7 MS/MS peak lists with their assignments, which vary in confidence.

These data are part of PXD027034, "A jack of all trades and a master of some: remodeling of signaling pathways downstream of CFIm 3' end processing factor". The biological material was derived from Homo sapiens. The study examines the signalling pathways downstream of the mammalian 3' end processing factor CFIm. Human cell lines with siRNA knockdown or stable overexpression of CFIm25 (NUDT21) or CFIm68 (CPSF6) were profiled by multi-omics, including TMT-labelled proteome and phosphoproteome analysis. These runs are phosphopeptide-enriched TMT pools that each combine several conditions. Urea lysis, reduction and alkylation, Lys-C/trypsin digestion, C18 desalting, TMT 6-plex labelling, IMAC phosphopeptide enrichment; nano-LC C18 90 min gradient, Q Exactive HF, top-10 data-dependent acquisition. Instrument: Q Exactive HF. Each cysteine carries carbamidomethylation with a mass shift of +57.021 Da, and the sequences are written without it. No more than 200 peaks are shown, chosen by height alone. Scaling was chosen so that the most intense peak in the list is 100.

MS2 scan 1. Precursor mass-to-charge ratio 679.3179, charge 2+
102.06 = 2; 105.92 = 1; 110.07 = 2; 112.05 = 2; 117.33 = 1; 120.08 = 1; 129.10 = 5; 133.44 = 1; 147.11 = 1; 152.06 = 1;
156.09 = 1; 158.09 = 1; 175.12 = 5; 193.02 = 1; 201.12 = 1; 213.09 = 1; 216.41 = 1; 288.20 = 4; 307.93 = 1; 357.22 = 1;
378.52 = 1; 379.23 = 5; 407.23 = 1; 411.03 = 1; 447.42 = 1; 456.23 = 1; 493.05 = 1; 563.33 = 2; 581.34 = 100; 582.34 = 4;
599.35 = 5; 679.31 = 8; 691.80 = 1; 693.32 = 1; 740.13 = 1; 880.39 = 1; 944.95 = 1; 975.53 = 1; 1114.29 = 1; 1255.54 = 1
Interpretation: no peptide assigned

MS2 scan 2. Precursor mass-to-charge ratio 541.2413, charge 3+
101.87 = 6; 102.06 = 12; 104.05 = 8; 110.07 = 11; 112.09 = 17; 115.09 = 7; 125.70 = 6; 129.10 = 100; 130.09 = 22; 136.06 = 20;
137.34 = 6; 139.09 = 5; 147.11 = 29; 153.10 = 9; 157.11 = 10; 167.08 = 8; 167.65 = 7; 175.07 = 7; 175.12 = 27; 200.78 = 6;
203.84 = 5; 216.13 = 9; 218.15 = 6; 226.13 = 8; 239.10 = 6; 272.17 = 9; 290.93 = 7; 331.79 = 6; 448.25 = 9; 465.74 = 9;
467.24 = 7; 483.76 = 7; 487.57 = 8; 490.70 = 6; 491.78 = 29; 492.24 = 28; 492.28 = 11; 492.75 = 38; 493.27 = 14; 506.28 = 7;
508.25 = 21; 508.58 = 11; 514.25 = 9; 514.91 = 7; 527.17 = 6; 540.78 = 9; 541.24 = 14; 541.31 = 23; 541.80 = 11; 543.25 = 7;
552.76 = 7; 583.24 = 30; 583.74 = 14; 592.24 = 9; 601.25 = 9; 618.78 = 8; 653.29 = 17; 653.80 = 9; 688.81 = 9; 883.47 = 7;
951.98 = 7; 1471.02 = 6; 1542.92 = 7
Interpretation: unidentified

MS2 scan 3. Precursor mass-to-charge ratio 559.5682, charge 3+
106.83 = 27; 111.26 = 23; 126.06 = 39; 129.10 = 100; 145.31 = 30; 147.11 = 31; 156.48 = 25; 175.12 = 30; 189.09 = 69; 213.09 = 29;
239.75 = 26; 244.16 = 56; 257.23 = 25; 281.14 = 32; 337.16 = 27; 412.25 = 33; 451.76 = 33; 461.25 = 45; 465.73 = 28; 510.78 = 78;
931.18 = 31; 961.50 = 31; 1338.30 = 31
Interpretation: none found

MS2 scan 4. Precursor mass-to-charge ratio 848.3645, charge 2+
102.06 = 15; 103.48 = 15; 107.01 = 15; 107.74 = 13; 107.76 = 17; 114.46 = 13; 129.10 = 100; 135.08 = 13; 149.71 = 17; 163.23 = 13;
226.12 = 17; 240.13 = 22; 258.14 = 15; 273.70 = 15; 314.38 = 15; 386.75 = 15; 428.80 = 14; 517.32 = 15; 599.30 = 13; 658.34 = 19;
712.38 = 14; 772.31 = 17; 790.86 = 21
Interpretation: unknown

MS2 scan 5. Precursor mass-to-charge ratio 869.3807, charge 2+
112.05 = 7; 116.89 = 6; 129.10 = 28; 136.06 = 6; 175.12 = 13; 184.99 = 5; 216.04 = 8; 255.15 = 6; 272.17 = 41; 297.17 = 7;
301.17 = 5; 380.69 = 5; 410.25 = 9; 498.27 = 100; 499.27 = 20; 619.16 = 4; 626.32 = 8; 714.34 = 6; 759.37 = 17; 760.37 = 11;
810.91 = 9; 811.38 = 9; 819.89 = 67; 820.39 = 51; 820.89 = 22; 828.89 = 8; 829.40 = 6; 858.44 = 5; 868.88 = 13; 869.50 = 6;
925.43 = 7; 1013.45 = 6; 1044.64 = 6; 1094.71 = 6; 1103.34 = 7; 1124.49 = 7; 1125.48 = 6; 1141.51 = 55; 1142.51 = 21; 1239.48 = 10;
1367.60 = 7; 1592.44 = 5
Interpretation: no confident match

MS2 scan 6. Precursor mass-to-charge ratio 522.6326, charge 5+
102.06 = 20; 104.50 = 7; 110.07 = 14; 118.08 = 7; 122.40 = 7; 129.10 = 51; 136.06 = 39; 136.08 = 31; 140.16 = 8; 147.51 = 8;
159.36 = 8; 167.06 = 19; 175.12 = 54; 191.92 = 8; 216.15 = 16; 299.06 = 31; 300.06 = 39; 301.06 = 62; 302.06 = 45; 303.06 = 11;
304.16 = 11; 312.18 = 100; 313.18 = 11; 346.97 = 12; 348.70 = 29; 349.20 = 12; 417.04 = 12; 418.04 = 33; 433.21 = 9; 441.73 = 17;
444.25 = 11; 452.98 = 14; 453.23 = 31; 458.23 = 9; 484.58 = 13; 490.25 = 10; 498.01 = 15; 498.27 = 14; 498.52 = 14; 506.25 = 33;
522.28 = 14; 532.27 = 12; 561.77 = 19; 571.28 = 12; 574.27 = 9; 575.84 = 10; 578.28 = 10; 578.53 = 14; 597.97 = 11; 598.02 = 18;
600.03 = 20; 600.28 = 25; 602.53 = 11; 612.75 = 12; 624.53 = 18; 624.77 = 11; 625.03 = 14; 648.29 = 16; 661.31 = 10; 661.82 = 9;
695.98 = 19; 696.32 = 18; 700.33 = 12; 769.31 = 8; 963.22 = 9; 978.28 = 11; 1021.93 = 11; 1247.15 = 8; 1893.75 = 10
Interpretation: none found

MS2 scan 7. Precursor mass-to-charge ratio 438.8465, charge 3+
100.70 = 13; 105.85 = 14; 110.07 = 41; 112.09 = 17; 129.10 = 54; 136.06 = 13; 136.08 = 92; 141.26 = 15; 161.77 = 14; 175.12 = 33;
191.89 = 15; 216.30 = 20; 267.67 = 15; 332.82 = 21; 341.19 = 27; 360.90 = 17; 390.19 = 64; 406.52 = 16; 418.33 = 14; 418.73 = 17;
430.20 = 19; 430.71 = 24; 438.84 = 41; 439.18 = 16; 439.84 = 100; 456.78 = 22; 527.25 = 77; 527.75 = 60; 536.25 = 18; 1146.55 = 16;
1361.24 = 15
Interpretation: no confident match